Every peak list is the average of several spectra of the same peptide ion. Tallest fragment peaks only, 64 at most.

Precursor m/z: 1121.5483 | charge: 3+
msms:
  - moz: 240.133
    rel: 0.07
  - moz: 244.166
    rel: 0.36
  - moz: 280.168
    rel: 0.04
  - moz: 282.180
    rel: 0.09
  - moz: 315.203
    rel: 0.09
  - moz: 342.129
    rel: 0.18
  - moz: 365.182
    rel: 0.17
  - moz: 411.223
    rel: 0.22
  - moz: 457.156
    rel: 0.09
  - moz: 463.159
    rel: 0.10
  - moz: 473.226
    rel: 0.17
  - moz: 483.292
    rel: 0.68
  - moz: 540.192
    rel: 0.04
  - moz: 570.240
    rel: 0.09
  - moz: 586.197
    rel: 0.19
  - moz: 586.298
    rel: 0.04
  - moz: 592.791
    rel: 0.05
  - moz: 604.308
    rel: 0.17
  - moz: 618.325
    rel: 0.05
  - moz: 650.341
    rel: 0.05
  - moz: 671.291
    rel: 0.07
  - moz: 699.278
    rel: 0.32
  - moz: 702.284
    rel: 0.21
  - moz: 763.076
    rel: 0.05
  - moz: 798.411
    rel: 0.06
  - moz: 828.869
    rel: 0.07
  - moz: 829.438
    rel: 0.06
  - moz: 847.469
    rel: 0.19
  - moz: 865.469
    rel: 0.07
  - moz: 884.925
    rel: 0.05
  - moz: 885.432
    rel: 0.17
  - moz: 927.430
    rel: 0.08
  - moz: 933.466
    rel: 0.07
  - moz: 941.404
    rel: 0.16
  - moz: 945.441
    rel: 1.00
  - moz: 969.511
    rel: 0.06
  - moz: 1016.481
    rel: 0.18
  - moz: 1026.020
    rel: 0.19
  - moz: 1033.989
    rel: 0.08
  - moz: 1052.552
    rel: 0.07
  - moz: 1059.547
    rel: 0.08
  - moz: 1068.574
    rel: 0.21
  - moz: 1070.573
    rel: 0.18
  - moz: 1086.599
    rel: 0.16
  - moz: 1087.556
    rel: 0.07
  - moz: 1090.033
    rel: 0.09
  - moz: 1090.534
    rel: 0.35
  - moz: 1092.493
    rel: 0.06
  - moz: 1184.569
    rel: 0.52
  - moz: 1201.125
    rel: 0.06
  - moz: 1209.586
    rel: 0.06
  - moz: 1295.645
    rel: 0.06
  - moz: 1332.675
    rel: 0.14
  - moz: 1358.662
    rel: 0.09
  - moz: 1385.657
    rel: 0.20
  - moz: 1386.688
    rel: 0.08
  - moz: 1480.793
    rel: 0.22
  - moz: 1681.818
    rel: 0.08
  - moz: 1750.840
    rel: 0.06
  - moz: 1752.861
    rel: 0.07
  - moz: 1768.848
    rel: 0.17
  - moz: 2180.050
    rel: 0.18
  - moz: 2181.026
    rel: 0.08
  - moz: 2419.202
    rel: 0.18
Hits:
1. LPEDDEPPARPPAPAGASPLAEPAAPPST[Phospho]PAAPK [50%]
2. LPEDDEPPARPPAPAGASPLAEPAAPPS[Phospho]TPAAPK [40%]
Too few site-determining ions to place the modification firmly.
Fragment matches, assuming the first: y2 = 244.17, y3 = 315.20, y5 = 483.29, y9 = 945.44, y9 2+ = 473.23, y10 = 1016.48, y12 = 1184.57, y12 2+ = 592.79, y18 = 1752.86, y28 2+ = 1332.68, b5 = 570.24, b6 = 699.28, b13 = 1385.66, b17 = 1681.82, b18 = 1768.85, b18 2+ = 884.93, b19 2+ = 933.47, b22 2+ = 1090.03, b25 2+ = 1209.59, y9-H3PO4 = 847.47, y9-H2O = 927.43, y12-H3PO4 = 1086.60, b18-H2O = 1750.84, a6 = 671.29, int APA = 240.13, int PLA = 282.18, int PED = 342.13, int PLAE = 411.22, int PEDD = 457.16, int PPST[Phospho] = 463.16, int PEDDE = 586.20

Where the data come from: The analysed material came from Mus musculus. Fragmentation was carried out by HCD.